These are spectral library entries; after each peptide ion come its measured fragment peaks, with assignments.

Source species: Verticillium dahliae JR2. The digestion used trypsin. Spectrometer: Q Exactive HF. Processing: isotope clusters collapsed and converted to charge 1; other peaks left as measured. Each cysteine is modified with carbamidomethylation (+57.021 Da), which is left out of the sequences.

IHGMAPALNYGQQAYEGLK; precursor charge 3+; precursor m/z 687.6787
mz 147.113 intens 9 "y1"
mz 166.062 intens 10
mz 169.098 intens 9 "int AP"
mz 186.088 intens 4 "int GQ"
mz 200.140 intens 3 "int LN-CO"
mz 207.113 intens 3
mz 210.027 intens 3
mz 221.092 intens 3 "int YG"
mz 223.156 intens 7 "a2"
mz 228.135 intens 10 "int LN"
mz 234.124 intens 12
mz 240.098 intens 4
mz 246.090 intens 15
mz 250.118 intens 12 "int NY-CO"
mz 251.151 intens 25 "b2"
mz 257.126 intens 3 "int QQ"
mz 260.196 intens 3 "y2"
mz 278.115 intens 4 "int NY"
mz 293.113 intens 4 "int YE"
mz 308.172 intens 17 "b3"
mz 311.134 intens 3
mz 314.151 intens 3
mz 317.219 intens 30 "y3"
mz 326.129 intens 7 "int HGM"
mz 335.138 intens 3 "int NYG"
mz 346.180 intens 3
mz 349.152 intens 3 "int YGQ"
mz 350.134 intens 13 "int YEG"
mz 363.165 intens 3 "int QAY"
mz 396.223 intens 13 "int PALN"
mz 397.164 intens 17 "int HGMA"
mz 411.218 intens 4 "a4"
mz 428.252 intens 6 "y4-H2O"
mz 439.212 intens 13 "b4"
mz 446.263 intens 26 "y4"
mz 482.255 intens 9 "a5"
mz 510.250 intens 79 "b5"
mz 536.261 intens 5
mz 565.254 intens 3
mz 607.303 intens 17 "b6"
mz 609.324 intens 34 "y5"
mz 650.345 intens 10 "a7"
mz 677.290 intens 3
mz 678.340 intens 100 "b7"
mz 680.361 intens 52 "y6"
mz 682.353 intens 3
mz 763.430 intens 8 "a8"
mz 790.399 intens 4 "y7-H2O"
mz 791.413 intens 71 "b8"
mz 808.426 intens 41 "y7"
mz 905.468 intens 57 "b9"
mz 918.460 intens 2 "y8-H2O"
mz 919.451 intens 16 "y8-NH3"
mz 927.430 intens 3
mz 936.471 intens 13 "y8"
mz 976.485 intens 8 "y9-NH3"
mz 989.451 intens 3
mz 993.503 intens 95 "y9"
mz 1068.530 intens 4 "b10"
mz 1156.562 intens 30 "y10"
mz 1203.554 intens 4
mz 1253.580 intens 3 "y11-NH3"
mz 1270.600 intens 15 "y11"
mz 1274.583 intens 11
How sure: 99%

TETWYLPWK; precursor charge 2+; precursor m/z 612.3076
mz 86.097 intens 35 "imm. L/I"
mz 91.055 intens 5
mz 101.072 intens 9
mz 102.056 intens 6 "imm. E"
mz 110.072 intens 2
mz 120.081 intens 22
mz 129.066 intens 3
mz 129.102 intens 14 "y1-H2O"
mz 130.066 intens 7
mz 130.087 intens 4 "y1-NH3"
mz 136.076 intens 27 "imm. Y"
mz 140.071 intens 13
mz 147.113 intens 11 "y1"
mz 159.077 intens 3
mz 159.092 intens 14 "imm. W"
mz 168.066 intens 9
mz 175.120 intens 9
mz 183.113 intens 4
mz 183.150 intens 2
mz 185.092 intens 11
mz 187.087 intens 5
mz 197.128 intens 5
mz 201.124 intens 4
mz 203.103 intens 55 "a2"
mz 213.087 intens 3 "b2-H2O"
mz 222.489 intens 3
mz 228.134 intens 5
mz 231.098 intens 33 "b2"
mz 233.165 intens 9
mz 244.093 intens 3
mz 249.160 intens 3
mz 255.146 intens 6
mz 256.145 intens 12 "int PW-CO"
mz 260.139 intens 11 "int TW-CO"
mz 261.160 intens 5
mz 272.171 intens 6 "y4++"
mz 284.140 intens 28 "int PW"
mz 288.135 intens 15 "int TW"
mz 314.135 intens 6 "b3-H2O"
mz 318.181 intens 4
mz 332.146 intens 7 "b3"
mz 333.193 intens 16 "y2"
mz 355.070 intens 7
mz 357.069 intens 5
mz 357.178 intens 4
mz 385.256 intens 7
mz 407.156 intens 6
mz 412.234 intens 2 "y3-H2O"
mz 430.246 intens 100 "y3"
mz 451.200 intens 10 "int TWY"
mz 500.286 intens 3
mz 543.331 intens 20 "y4"
mz 573.320 intens 5
mz 615.307 intens 4
mz 706.394 intens 26 "y5"
mz 743.369 intens 14
mz 804.462 intens 2
mz 805.478 intens 10
mz 806.469 intens 7
mz 844.417 intens 10
mz 892.475 intens 10 "y6"
mz 961.565 intens 8
mz 962.562 intens 11
mz 993.519 intens 25 "y7"
How sure: 99%

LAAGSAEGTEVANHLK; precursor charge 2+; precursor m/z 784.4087
mz 110.072 intens 5 "imm. H"
mz 129.103 intens 8 "y1-H2O"
mz 130.086 intens 3 "y1-NH3"
mz 143.082 intens 4 "int AA"
mz 147.113 intens 11 "y1"
mz 157.134 intens 29 "a2"
mz 185.129 intens 56 "b2"
mz 198.088 intens 13 "int AGS-H2O"
mz 201.087 intens 3 "int AE"
mz 216.098 intens 14 "int AGS"
mz 219.149 intens 4
mz 242.151 intens 3
mz 247.144 intens 17
mz 251.150 intens 10 "int HL"
mz 256.165 intens 15 "b3"
mz 258.142 intens 7
mz 260.197 intens 8 "y2"
mz 269.125 intens 17
mz 276.155 intens 8
mz 285.194 intens 3 "a4"
mz 287.135 intens 8 "int AAGS"
mz 313.187 intens 4 "b4"
mz 325.187 intens 7
mz 327.131 intens 4
mz 340.162 intens 9
mz 346.211 intens 15
mz 355.199 intens 3
mz 358.172 intens 4
mz 382.209 intens 12 "b5-H2O"
mz 397.258 intens 20 "y3"
mz 398.169 intens 4
mz 400.218 intens 4 "b5"
mz 439.219 intens 22
mz 453.248 intens 4 "b6-H2O"
mz 494.272 intens 8 "y4-NH3"
mz 511.304 intens 17 "y4"
mz 538.293 intens 14
mz 582.340 intens 21 "y5"
mz 647.825 intens 4 "y13-H2O++"
mz 656.829 intens 10 "y13++"
mz 657.321 intens 5 "b8"
mz 681.412 intens 21 "y6"
mz 683.340 intens 3 "y14-H2O++"
mz 709.330 intens 7
mz 727.867 intens 9 "y15++"
mz 775.406 intens 3 "parent-H2O++"
mz 810.449 intens 23 "y7"
mz 822.407 intens 8
mz 911.492 intens 25 "y8"
mz 950.506 intens 4 "y9-H2O"
mz 951.479 intens 13 "y9-NH3"
mz 960.504 intens 8
mz 968.518 intens 100 "y9"
mz 1062.525 intens 3
mz 1079.541 intens 12 "y10-H2O"
mz 1097.557 intens 78 "y10"
mz 1151.569 intens 4 "y11-NH3"
mz 1166.523 intens 4
mz 1168.595 intens 44 "y11"
mz 1237.604 intens 7 "y12-H2O"
mz 1255.631 intens 19 "y12"
mz 1295.621 intens 3 "y13-NH3"
mz 1312.649 intens 43 "y13"
mz 1383.687 intens 60 "y14"
How sure: 99%